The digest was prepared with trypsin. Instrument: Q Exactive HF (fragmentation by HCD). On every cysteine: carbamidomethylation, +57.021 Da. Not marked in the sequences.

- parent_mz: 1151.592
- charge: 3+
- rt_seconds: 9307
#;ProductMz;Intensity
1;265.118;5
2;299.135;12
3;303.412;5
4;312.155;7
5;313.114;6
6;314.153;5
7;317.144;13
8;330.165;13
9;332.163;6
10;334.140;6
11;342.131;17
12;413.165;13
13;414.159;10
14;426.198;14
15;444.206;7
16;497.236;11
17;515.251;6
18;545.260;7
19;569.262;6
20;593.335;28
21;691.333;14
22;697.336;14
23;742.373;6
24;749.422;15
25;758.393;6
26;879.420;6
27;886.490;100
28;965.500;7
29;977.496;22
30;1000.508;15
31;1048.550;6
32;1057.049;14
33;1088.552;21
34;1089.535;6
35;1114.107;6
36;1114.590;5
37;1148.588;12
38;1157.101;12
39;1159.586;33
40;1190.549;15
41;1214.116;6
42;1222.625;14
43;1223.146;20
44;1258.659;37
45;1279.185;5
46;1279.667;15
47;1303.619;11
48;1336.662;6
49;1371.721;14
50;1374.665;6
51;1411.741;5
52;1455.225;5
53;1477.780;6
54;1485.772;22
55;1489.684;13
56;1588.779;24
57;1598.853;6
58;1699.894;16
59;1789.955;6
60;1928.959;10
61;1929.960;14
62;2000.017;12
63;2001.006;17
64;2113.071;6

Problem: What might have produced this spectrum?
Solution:
1. LDTNTSTYLMSLLANDTLNIVASDHRPFTTK (confident)

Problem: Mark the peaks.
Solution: 265.118 -> int(TY); 299.135 -> int(TNT-H2O); 312.155 -> b3-H2O+; 314.153 -> int(LMS-H2O); 317.144 -> int(TNT); 330.165 -> b3+; 332.163 -> int(LMS); 426.198 -> b4-H2O+; 444.206 -> b4+; 545.260 -> b5+; 593.335 -> y5+; 749.422 -> y6+; 886.490 -> y7+; 1000.508 -> y18++; 1048.550 -> y19-NH3++; 1057.049 -> y19++; 1088.552 -> y9+; 1148.588 -> y21-NH3++; 1157.101 -> y21++; 1159.586 -> y10+; 1214.116 -> y22-NH3++; 1222.625 -> y22++; 1258.659 -> y11+; 1279.185 -> y23++; 1371.721 -> y12+; 1485.772 -> y13+; 1598.853 -> y14+; 1699.894 -> y15+; 1928.959 -> y17+; 1929.960 -> y17+ M+1; 2000.017 -> y18+; 2001.006 -> y18+ M+1; 2113.071 -> y19+

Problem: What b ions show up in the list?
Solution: b3, b4 and b5.

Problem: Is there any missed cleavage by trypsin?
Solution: No.

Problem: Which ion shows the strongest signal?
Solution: m/z 886.490 is assigned as y7+, that is, the last 7 residues (HRPFTTK), charge 1+.

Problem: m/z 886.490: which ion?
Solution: m/z: 886.490 | Ion: y7+ | Description: the last 7 residues (HRPFTTK), charge 1+